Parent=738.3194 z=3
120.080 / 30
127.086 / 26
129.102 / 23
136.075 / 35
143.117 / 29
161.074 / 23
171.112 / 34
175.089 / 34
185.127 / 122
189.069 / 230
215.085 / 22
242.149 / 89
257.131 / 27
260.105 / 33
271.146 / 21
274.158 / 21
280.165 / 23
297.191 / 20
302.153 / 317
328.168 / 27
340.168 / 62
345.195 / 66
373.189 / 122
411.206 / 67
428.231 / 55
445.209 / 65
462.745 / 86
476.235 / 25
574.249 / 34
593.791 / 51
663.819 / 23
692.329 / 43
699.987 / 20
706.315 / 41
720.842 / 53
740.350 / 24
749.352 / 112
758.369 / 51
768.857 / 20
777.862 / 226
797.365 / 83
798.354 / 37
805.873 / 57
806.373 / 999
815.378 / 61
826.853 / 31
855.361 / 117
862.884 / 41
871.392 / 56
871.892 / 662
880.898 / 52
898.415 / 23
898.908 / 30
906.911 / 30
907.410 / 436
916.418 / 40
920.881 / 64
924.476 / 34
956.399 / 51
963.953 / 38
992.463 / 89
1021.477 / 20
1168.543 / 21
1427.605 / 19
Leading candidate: MGLAMGGGGGAS[+79.9663]FDR[+10.0083]AIEMER[+10.0083]
ID confidence: 99%
Mods: phosphorylation on S12, a heavy SILAC label on R15 and a heavy SILAC label on R21 | Formula: C74[13C]12H142N19[15N]8O32PS3 | Calculated mass: 2211.9379 Da | Error: -0.7 ppm | Intensity explained: 79% | Cleavages seen: 11 of 20 | Organism: Homo sapiens | Order not fixed by the main ion series: M1-G2, G7-S12, F13-D14, A16-I17, M19-E20
Annotated peaks: immonium F (120.080) | internal-GL-CO (143.117) | a2 (161.074) | internal-GL (171.112) | y1 (185.127) | b2 (189.069) | internal-GLA (242.149) | internal-AMG (260.105) | a3 (274.158) | b3 (302.153) | a4 (345.195) | b4 (373.189) | y3 (445.209) | y7^2 (462.745) | y4 (574.249) | y9^2 (593.791) | y11-H3PO4^2 (663.819) | y12-H3PO4^2 (692.329) | y13-H3PO4^2 (720.842) | y14-H3PO4^2 (749.352) | y6 (758.369) | y15-H3PO4^2 (777.862) | y16-H3PO4^2 (806.373) | y15^2 (826.853) | y16^2 (855.361) | y17-H3PO4^2 (871.892) | y18-H3PO4^2 (907.410) | y17^2 (920.881) | y7 (924.476) | y18^2 (956.399) | y19-H3PO4^2 (963.953) | y20-H3PO4^2 (992.463)

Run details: The sample was sourced from Homo sapiens. The spectra were recorded on Orbitrap Fusion.